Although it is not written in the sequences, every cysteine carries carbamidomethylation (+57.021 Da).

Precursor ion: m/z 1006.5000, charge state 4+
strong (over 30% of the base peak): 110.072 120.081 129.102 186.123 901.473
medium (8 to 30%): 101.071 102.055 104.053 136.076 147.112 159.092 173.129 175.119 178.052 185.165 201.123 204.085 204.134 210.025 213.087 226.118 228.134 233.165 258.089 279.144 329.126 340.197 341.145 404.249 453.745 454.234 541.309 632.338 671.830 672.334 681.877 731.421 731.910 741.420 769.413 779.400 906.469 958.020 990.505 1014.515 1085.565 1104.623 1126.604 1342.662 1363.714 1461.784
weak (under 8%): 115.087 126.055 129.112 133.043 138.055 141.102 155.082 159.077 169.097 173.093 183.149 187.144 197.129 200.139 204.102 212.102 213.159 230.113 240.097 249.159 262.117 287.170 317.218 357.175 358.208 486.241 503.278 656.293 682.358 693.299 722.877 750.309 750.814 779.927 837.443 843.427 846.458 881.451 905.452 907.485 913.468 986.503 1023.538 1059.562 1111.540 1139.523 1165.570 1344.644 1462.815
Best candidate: ATGKPPQYIAVHVVPDQLMAFGGSSEPCALCSLHSIGK
Certainty: 99%
Alternative assignments: -
Modifications: only the fixed ones; Molecular formula: C177H280N48O53S3; Cleavages seen: 23 of 37; Organism: Homo sapiens; Precursor neutral mass: 4021.971 Da
Identified fragments: y1 at 147.112, y2 at 204.134, y3 at 317.218, y4 at 404.249, y5 at 541.309, y7 at 741.420, y8 at 901.473, y10 at 1085.565, y12 at 1342.662, y12 2+ at 671.830, y21 2+ at 1111.540, b2 at 173.093, b3 at 230.113, b4 at 358.208, b5 2+ at 228.134, b8 at 843.427, b11 at 1126.604, b12 2+ at 632.338, b13 2+ at 681.877, b14 2+ at 731.421, b15 2+ at 779.927, b16 2+ at 837.443, b18 2+ at 958.020, b19 2+ at 1023.538, y1-H2O at 129.102, y2-H2O at 186.123, b2-H2O at 155.082, b3-H2O at 212.102, b4-H2O at 340.197, internal-FGG at 262.117, internal-TGK at 287.170, internal-PCA at 329.126, internal-PDQ at 341.145, internal-DQL at 357.175, immonium Q at 101.071, immonium E at 102.055, immonium M at 104.053, immonium H at 110.072, immonium F at 120.081, immonium C(cam) at 133.043, immonium Y at 136.076, y12 2+ 13C at 672.334

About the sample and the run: In terms of species, the sample is from Homo sapiens. Recorded for this sample: material: peripheral blood mononuclear cells; treatment: inflammatory stimulation plus dexamethasone; extract: cytoplasmic proteins. Fragmentation method: HCD.